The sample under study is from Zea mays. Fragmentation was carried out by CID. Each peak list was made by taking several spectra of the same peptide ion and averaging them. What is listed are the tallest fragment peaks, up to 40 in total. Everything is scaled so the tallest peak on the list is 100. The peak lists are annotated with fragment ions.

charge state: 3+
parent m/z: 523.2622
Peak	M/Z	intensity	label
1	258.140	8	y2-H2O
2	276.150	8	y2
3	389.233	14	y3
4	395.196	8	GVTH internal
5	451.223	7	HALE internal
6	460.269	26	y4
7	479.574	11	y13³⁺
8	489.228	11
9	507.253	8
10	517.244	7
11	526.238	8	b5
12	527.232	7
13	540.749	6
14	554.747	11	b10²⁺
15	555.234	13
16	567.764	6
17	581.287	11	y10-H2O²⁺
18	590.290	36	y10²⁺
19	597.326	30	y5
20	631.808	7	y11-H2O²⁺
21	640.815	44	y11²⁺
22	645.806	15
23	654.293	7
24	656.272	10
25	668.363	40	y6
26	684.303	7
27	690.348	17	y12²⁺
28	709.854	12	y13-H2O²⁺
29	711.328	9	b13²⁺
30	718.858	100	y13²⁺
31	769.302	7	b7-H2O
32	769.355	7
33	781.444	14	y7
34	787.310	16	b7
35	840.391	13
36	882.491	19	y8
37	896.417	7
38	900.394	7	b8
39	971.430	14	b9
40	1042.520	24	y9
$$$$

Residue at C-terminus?
Lysine (K).

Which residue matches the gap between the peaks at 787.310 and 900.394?
Measured gap 113.084 versus residue mass 113.084: a match to leucine or isoleucine (L/I).

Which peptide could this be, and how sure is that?
MGVTHC[Carbamidomethyl]TIAHALEK - almost certain, 99%